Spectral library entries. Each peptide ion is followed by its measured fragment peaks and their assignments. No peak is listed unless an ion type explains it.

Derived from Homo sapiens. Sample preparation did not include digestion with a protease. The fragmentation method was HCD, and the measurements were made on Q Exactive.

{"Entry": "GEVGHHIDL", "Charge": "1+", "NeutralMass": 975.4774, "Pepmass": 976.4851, "peaks": {"86.097": [8, "immonium L/I"],"110.072": [12, "immonium H"],"223.156": [7, "int(HI-CO)"],"251.150": [23, "int(HI)"],"366.178": [8, "int(HID)"],"452.225": [18, "a5"],"480.220": [43, "b5"],"497.273": [54, "y4"],"589.283": [42, "a6"],"599.269": [17, "b6-H2O"],"617.279": [100, "b6"],"634.329": [16, "y5"],"691.355": [15, "y6"],"702.368": [31, "a7"],"712.352": [8, "b7-H2O"],"730.362": [94, "b7"],"790.420": [22, "y7"],"845.390": [50, "b8"],"958.478": [40, "precursor-H2O"]}}
Conf.: 0.99

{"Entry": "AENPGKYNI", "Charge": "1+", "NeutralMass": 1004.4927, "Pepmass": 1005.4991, "peaks": {"70.066": [8, "immonium P"],"84.081": [14, "immonium K-NH3"],"186.124": [6, "int(GK)"],"283.176": [79, "int(PGK)"],"315.130": [10, "b3"],"397.220": [15, "int(NPGK)"],"446.242": [13, "int(PGKY)"],"452.176": [9, "b5-NH3"],"469.204": [9, "b5"],"537.305": [13, "y4"],"560.280": [16, "int(PGKYN)"],"580.268": [10, "b6-NH3"],"597.295": [12, "b6"],"674.349": [22, "y6-NH3"],"691.376": [100, "y6"],"742.350": [22, "b7-H2O"],"743.344": [6, "b7-NH3"],"760.360": [45, "b7"],"788.393": [7, "y7-NH3"],"805.419": [22, "y7"],"874.411": [21, "b8"],"988.470": [14, "precursor-NH3"]}}
Conf.: 0.99

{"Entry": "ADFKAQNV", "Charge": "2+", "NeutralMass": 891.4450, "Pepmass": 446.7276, "peaks": {"72.082": [100, "immonium V"],"84.045": [4, "immonium Q-NH3"],"84.081": [7, "immonium K-NH3"],"87.056": [5, "immonium N"],"118.087": [10, "y1"],"120.081": [11, "immonium F"],"159.076": [18, "a2"],"187.071": [20, "b2"],"232.129": [4, "y2"],"559.321": [3, "y5"],"706.388": [10, "y6"],"775.373": [4, "b7"]}}
Conf.: 0.90